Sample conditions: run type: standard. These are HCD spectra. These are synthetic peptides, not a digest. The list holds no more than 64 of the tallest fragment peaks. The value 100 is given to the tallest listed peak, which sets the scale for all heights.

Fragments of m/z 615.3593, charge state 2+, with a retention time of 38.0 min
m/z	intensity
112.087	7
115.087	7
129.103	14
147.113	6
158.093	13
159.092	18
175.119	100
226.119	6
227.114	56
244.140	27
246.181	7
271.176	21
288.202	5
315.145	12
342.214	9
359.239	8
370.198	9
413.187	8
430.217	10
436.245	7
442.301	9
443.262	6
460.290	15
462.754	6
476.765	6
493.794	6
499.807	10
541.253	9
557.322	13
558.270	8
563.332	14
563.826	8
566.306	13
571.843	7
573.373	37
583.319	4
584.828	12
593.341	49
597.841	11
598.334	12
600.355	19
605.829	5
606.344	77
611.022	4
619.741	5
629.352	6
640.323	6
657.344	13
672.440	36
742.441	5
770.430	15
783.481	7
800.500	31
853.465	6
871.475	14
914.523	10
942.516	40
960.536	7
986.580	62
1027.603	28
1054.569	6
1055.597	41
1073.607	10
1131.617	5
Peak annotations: y1 175.119 | y2 288.202 | y3 359.239 | y4 460.290 | y5 573.373 | y6 672.440 | y7 800.500 | y8 986.580 | y8++ 493.794 | y9++ 571.843 | b2 244.140 | b3 430.217 | b4 558.270 | b5 657.344 | b6 770.430 | b7 871.475 | b7++ 436.245 | b8 942.516 | b9 1055.597 | y1-NH3 158.093 | y2-NH3 271.176 | y3-NH3 342.214 | y4-NH3 443.262 | y7-NH3 783.481 | y9-NH3++ 563.332 | b2-NH3 227.114 | b3-NH3 413.187 | b4-NH3 541.253 | b5-NH3 640.323 | b7-H2O 853.465 | b8-H2O++ 462.754 | a5 629.352 | a8 914.523 | a9 1027.603 | p-H2O++ 606.344 | int WQ 315.145 | R-NH3 immonium 112.087 | W immonium 159.092
Best hit: SRWQVLTALR (99%)
Modifications: none | Chemical formula: C55H92N18O14 | Mass error: +0.0 ppm | Share of listed intensity explained: 75% | Precursor neutral mass: 1228.704 Da | Order not fixed by the main ion series: none